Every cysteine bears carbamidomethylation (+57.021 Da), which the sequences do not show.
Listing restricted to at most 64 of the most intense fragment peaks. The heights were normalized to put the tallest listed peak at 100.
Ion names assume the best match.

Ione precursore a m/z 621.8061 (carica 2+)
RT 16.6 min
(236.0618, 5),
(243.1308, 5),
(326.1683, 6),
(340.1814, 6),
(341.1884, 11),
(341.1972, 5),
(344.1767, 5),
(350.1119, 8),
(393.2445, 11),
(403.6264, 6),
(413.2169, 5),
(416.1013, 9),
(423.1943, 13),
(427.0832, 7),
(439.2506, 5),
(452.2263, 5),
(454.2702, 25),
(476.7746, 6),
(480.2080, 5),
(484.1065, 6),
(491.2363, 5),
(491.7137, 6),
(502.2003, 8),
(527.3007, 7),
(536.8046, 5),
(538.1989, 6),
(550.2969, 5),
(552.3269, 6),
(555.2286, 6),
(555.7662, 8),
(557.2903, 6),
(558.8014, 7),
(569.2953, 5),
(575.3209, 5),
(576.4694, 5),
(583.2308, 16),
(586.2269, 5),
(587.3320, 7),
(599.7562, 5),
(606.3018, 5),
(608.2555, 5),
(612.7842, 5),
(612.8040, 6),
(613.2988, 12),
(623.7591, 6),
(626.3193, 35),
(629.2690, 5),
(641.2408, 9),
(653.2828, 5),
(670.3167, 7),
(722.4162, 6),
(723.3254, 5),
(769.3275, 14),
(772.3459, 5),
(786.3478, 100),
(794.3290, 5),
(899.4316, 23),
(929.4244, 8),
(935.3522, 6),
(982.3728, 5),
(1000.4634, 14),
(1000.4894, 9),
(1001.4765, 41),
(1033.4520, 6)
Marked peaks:
ion	m/z
y3	341.20
y4	454.27
y5	569.30
y6	626.32
y7	786.35
y8	899.43
y9	1000.49
y10 2+	557.29
b2	243.13
b3	344.18
y7-NH3	769.33
b3-H2O	326.17
b4-H2O	439.25
parent-H2O 2+	612.80
parent-NH3 2+	613.30
int(GDLH)	423.19
Peptide matches:
1) ELTICGDLHGK (80%)
2) EITICGDLHGK (20%)
Precursor neutral mass: 1241.598 Da

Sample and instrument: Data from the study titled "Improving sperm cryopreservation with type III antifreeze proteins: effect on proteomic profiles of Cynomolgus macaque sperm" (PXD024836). The sample: organism: Macaca fascicularis; material: sperm. Proteins were cut into peptides with trypsin. The instrument used was timsTOF Pro.